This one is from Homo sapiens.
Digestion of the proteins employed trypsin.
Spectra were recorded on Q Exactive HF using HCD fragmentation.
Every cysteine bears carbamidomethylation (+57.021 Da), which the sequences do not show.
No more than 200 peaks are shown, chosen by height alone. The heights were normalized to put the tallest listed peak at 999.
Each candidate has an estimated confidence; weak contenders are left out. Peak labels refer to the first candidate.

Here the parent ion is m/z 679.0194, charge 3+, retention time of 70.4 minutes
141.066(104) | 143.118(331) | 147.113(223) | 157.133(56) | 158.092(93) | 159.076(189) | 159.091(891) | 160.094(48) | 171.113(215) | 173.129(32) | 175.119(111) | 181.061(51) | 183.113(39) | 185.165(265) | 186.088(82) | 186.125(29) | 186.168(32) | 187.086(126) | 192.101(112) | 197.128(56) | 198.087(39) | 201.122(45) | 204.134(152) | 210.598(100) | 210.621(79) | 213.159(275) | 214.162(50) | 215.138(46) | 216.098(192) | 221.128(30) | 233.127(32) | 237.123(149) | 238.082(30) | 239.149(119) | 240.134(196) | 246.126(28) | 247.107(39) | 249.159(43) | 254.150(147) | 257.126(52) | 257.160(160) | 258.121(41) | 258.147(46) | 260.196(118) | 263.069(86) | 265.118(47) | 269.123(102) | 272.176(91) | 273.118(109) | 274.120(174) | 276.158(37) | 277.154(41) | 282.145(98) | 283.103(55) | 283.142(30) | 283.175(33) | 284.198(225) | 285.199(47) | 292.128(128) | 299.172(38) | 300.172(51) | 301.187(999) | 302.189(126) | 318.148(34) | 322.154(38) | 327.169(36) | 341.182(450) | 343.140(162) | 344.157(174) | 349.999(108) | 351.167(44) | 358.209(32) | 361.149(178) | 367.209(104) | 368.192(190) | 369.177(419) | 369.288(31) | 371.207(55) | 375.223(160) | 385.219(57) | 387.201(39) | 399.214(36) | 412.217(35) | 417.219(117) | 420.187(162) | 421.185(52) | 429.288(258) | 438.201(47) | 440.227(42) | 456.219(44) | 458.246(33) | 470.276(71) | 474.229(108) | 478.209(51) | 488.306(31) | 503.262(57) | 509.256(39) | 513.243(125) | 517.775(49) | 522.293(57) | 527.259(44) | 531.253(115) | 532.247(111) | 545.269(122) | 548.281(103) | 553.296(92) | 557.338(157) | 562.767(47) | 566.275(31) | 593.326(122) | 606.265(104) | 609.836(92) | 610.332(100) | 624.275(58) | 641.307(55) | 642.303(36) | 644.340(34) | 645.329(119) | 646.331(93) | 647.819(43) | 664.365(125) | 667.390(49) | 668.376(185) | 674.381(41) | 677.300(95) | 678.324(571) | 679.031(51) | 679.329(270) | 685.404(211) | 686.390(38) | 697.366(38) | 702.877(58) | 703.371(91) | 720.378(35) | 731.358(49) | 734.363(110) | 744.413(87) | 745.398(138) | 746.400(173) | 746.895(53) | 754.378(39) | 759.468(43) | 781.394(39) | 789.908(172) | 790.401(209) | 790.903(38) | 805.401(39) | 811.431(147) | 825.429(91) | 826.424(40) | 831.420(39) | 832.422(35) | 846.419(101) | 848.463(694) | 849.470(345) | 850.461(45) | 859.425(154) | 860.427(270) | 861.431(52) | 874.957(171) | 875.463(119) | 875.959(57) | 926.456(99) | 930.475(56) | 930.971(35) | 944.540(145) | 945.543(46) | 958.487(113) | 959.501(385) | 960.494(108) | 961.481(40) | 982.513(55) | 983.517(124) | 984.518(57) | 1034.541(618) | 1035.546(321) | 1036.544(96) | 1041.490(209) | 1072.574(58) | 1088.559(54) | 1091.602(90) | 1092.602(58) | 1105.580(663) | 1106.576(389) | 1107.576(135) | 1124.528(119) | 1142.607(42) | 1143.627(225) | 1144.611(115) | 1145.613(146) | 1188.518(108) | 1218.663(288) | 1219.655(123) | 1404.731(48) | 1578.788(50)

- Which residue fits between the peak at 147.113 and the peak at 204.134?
  The residue matching the gap of 57.021 is glycine (G), residue mass 57.021.

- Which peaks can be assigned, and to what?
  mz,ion
141.066,b2-H2O
147.113,y1
159.076,b2
159.091,immonium W
160.094,immonium W isotope
186.125,y2-H2O
204.134,y2
240.134,GIS-H2O internal
258.147,GIS internal
269.123,b3-H2O
273.118,SQG internal
283.175,y3-H2O
299.172,QGI internal
301.187,y3
302.189,y3 isotope
343.140,SSW-H2O internal
344.157,b4
361.149,SSW internal
371.207,WLA internal
385.219,QQK internal
387.201,SWL internal
420.187,YQQ internal
421.185,AWY internal
429.288,y4
478.209,WYQ internal
509.256,y8-NH3 2+
517.775,y8 2+
548.281,YQQK internal
553.296,y9 2+
557.338,y5
606.265,WYQQ internal
609.836,y10 2+
610.332,y10 2+ isotope
668.376,y6-NH3
685.404,y6
702.877,y11 2+
746.400,y12 2+
781.394,y13-NH3 2+
789.908,y13 2+
848.463,y7
849.470,y7 isotope
859.425,b15-NH3 2+
874.957,y15 2+
875.463,y15 2+ isotope
875.959,y15 2+ 2nd isotope
930.475,b9
982.513,y17 2+
1034.541,y8
1035.546,y8 isotope
1036.544,y8 2nd isotope
1088.559,y9-NH3
1105.580,y9
1106.576,y9 isotope
1107.576,y9 2nd isotope
1218.663,y10
1404.731,y11
1578.788,y13

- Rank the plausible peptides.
  ASQGISSWLAWYQQKPGK (confident)
Likely also present: AVM[Oxidation]DDFAAFVEK (2+, m/z 679.82): b2 171.113, y2 276.158, b3 318.148, y3 375.223, y4 522.293, y5 593.326, y6 664.365, y7 811.431, y9 1041.490, y10 1188.518